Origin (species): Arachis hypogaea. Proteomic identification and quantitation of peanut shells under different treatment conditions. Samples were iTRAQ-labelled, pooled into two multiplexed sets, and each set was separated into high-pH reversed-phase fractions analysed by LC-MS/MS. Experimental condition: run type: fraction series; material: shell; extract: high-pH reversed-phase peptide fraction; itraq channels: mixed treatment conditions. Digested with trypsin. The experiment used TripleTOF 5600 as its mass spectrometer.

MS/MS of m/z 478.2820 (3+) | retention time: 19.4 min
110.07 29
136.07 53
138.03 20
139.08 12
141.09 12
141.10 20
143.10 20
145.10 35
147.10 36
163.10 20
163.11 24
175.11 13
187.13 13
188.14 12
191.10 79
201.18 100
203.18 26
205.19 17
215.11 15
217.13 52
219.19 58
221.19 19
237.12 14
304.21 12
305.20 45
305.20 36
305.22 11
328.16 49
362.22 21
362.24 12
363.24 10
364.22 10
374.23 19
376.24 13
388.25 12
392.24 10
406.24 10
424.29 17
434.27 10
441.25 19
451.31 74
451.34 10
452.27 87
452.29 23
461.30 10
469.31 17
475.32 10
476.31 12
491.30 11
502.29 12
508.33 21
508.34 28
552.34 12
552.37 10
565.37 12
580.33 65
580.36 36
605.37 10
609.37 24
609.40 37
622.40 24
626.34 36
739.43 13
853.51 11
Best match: [iTRAQ8plex]-FQPFTGK[iTRAQ8plex] (0.70) / [iTRAQ8plex]-FLSSNEK[iTRAQ8plex] (0.05) / something else (0.25)
Neutral mass: 1431.824 Da
Explained peaks (top candidate): 305.20 [y3^2], 424.29 [a1], 451.31 [y1], 452.27 [b1], 508.34 [y2], 552.34 [a2], 580.33 [b2], 609.40 [y3], 739.43 [y4-NH3], 853.51 [y5]